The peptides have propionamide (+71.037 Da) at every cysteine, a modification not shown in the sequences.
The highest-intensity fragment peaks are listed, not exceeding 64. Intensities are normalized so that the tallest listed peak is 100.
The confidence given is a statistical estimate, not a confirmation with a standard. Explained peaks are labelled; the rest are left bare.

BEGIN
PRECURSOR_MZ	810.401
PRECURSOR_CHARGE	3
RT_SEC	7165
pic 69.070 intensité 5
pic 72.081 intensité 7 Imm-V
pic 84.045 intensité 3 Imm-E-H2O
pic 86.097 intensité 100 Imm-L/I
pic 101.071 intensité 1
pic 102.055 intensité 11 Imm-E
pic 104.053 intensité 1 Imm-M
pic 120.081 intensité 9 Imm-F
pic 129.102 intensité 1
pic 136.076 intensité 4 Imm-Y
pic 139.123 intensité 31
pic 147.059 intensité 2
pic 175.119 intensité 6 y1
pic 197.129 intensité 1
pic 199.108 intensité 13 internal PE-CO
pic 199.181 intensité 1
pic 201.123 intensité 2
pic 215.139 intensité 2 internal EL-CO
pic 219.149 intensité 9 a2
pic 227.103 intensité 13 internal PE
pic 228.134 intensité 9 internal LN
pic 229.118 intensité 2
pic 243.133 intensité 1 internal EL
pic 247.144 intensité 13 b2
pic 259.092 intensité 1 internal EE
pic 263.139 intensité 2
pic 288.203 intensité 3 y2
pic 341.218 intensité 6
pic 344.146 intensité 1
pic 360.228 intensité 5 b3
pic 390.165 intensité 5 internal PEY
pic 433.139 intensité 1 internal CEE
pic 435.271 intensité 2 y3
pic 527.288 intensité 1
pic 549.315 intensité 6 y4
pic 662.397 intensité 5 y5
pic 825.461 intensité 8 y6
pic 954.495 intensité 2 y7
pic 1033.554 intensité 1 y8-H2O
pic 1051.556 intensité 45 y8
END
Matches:
1) VFIMDNCEELIPEYLNFIR [99%]
PTMs: only the fixed ones; Chemical formula: C111H169N25O32S2; Theoretical neutral mass: 2428.1807 Da; Intensity explained: 84%; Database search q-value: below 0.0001; Protein match: Heat shock protein HSP 90-alpha (HSP90AA1, P07900); Protein's organism: Homo sapiens

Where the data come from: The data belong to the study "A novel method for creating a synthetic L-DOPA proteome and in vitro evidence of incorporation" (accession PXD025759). The sample analysed here came from Homo sapiens. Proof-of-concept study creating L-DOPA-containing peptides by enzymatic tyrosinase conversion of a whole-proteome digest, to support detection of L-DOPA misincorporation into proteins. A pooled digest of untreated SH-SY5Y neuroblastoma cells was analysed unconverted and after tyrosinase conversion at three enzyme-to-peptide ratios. Conditions of this sample: strain: SH-SY5Y; material: cell lysate tryptic digest (pooled, untreated cells); treatment: none (unconverted control digest); dose: none. The digest was prepared with trypsin. The measurements were made on Q Exactive.